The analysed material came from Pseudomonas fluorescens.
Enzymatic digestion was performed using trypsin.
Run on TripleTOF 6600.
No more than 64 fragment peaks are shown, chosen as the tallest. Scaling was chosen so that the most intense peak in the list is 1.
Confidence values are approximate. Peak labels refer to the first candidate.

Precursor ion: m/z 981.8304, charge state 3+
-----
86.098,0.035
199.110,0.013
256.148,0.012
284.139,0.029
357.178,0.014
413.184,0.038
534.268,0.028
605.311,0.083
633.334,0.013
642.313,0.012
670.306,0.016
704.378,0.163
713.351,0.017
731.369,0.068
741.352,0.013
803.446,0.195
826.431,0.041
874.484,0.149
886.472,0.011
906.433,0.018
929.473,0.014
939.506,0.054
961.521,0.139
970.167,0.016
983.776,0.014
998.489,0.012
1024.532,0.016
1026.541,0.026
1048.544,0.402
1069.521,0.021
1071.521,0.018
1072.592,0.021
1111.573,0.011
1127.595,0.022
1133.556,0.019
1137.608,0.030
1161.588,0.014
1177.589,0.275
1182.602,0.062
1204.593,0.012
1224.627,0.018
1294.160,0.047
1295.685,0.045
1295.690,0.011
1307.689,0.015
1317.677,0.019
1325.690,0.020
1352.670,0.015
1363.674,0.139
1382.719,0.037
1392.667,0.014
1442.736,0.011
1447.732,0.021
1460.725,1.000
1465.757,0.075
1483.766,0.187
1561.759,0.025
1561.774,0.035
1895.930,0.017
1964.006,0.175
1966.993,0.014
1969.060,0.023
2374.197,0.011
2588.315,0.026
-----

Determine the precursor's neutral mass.
2942.469 Da. Working: subtract the proton mass 1.00728 from the m/z, then multiply by 3.

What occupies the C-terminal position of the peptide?
That is arginine (R).

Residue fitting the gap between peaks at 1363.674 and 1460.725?
The step is 97.051; proline (P) has residue mass 97.053 and matches it.

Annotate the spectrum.
534.268 y4 | 605.311 y5 +A | 704.378 y6 +V | 803.446 y7 +V | 874.484 y8 +A | 961.521 y9 +S | 1048.544 y10 +S | 1177.589 y11 +E | 1363.674 y12 +W | 1460.725 y13 +P | 1561.774 y14 +T | 1137.608 y21++ | 1294.160 y24++ +PSE | 357.178 b4 | 670.306 b7 +PSE | 741.352 b8 +A | 998.489 b10 +KE | 1069.521 b11 +A | 1182.602 b12 +L | 1295.685 b13 +I | 1382.719 b14 +S | 1483.766 b15 +T | 1895.930 b18 +PWE | 929.473 y17-NH3++ | 1465.757 b15-H2O | 1161.588 b23-NH3++ | 642.313 a7 | 713.351 a8 | 199.110 int. PT | 284.139 int. PW | 413.184 int. PWE | 86.098 L/I immonium

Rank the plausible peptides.
ASPTPSEAKEALISTPWESSAVVAMVER (confident)

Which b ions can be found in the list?
b4, b7, b8, b10, b11, b12, b13, b14, b15 and b18.

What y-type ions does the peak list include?
y4, y5, y6, y7, y8, y9, y10, y11, y12, y13, y14, y21 and y24.